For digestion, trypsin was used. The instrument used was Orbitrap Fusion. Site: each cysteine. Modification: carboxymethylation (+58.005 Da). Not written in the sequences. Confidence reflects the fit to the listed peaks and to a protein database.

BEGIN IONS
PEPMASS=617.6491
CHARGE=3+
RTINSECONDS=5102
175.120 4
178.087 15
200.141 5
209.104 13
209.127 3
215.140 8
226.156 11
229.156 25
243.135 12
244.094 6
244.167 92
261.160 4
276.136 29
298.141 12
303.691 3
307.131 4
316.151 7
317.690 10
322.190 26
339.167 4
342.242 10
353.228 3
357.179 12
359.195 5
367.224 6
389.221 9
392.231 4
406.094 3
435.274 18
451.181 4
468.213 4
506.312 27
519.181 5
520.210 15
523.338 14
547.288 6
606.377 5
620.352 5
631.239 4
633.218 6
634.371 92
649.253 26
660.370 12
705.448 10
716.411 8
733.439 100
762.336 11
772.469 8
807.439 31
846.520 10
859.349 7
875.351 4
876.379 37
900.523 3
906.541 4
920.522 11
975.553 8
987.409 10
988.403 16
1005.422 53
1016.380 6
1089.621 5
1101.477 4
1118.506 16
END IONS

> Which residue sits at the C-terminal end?
Lysine, K.

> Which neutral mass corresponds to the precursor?
Take the m/z, subtract 1.00728, multiply what remains by 3, and you get 1849.925 Da.

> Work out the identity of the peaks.
244.167 = y(2) +PK, 359.195 = y(3) +D, 520.210 = y(4) +C, 649.253 = y(5) +E, 762.336 = y(6) +L, 876.379 = y(7) +N, 1005.422 = y(8) +E, 1118.506 = y(9) +I, 209.104 = b(2) +AH, 322.190 = b(3) +L, 435.274 = b(4) +L, 506.312 = b(5) +A, 634.371 = b(6) +Q, 317.690 = b(6)++, 733.439 = b(7) +V, 367.224 = b(7)++, 846.520 = b(8) +I, 1089.621 = b(10) +EN, 226.156 = y(2)-H2O, 631.239 = y(5)-H2O, 859.349 = y(7)-NH3, 987.409 = y(8)-H2O, 988.403 = y(8)-NH3, 1101.477 = y(9)-NH3, 716.411 = b(7)-NH3, 606.377 = a(6), 705.448 = a(7), 215.140 = int(IE-CO), 243.135 = int(IE), 244.094 = int(EN), 339.167 = int(IEN-H2O), 357.179 = int(IEN), 406.094 = int(ECD), 519.181 = int(LECD)

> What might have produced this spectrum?
1) AHLLAQVIENLECDPK, firm, 99%